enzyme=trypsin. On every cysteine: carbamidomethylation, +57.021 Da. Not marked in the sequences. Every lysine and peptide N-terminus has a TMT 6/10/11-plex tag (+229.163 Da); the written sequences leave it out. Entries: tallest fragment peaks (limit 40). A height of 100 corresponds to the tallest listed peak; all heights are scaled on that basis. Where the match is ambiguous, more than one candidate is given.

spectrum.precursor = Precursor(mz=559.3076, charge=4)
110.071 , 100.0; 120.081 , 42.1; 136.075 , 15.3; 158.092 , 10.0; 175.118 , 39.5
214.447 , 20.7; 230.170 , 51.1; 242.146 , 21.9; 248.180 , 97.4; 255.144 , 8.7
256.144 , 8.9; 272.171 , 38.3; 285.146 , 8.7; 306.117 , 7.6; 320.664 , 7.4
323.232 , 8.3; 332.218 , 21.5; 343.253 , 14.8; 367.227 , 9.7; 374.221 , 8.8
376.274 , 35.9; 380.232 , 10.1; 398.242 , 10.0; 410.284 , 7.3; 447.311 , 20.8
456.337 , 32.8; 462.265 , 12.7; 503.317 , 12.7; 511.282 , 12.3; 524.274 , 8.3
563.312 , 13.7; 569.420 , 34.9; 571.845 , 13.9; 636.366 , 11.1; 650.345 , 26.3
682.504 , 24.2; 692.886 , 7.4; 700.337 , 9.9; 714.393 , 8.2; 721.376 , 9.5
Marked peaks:
| m/z | ion |
|---|---|
| 110.071 | imm. H |
| 158.092 | y1-NH3 |
| 175.118 | y1 |
| 230.170 | tag ion |
| 343.253 | b1 |
| 410.284 | b5^2+ |
| 456.337 | b2 |
| 462.265 | y4 |
| 503.317 | b7^2+ |
| 563.312 | y5 |
| 569.420 | b3 |
| 571.845 | b8^2+ |
| 636.366 | b9^2+ |
| 650.345 | y6 |
| 682.504 | b4 |
| 721.376 | y7 |
Best candidate: ILILHADHEQNASTSTVR
Certainty: 0.99
Chemical formula: C93[13C]4H161N28[15N]O31
Precursor error: -0.2 ppm
Matched intensity: 48%
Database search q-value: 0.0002
Observed mass: 2233.201 Da
Residues the ladder does not order: A6-D7, Q10-N11, S15-V17